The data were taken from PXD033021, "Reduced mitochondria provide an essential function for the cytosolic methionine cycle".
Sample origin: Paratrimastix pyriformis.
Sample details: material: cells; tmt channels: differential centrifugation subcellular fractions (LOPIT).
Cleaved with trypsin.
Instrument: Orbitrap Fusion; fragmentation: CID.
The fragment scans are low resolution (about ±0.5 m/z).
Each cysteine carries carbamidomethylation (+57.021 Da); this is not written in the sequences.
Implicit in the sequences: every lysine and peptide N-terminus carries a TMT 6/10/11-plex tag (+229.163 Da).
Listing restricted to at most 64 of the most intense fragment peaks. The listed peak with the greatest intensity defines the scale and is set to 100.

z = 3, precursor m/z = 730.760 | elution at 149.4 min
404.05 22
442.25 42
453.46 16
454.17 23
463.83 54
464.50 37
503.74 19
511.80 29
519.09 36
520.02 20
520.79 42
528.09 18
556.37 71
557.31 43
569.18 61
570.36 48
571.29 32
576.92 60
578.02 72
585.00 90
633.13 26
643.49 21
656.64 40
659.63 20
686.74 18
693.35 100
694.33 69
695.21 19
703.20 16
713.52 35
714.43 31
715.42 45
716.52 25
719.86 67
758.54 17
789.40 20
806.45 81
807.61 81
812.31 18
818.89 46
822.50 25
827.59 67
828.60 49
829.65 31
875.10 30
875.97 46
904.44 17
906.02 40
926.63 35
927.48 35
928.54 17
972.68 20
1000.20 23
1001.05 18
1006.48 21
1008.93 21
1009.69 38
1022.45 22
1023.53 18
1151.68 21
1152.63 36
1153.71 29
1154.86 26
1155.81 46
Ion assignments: 442.25 -> y4, 556.37 -> y5 +N, 693.35 -> y6 +H, 806.45 -> y7 +I, 404.05 -> y7++, 453.46 -> y8++ +V, 519.09 -> y9++ +M, 1151.68 -> y10 +D, 633.13 -> y11++ +L, 656.64 -> b4, 713.52 -> b5 +G, 827.59 -> b6 +N, 926.63 -> b7 +V, 578.02 -> b9++ +LD, 643.49 -> b10++ +M, 875.10 -> b14++, 1008.93 -> b17++ +GPI, 789.40 -> y7-NH3
Candidates:
* ILLSGNVLDMVIHNGPIR (99%)
Modified residues: only the fixed ones
Elemental formula: C95[13C]4H169N26[15N]O26S
Intensity explained: 32%
Bonds covered: 12 of 17
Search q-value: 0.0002
Precursor neutral mass: 2189.258 Da
Order not fixed by the main ion series: I1-S4, G15-I17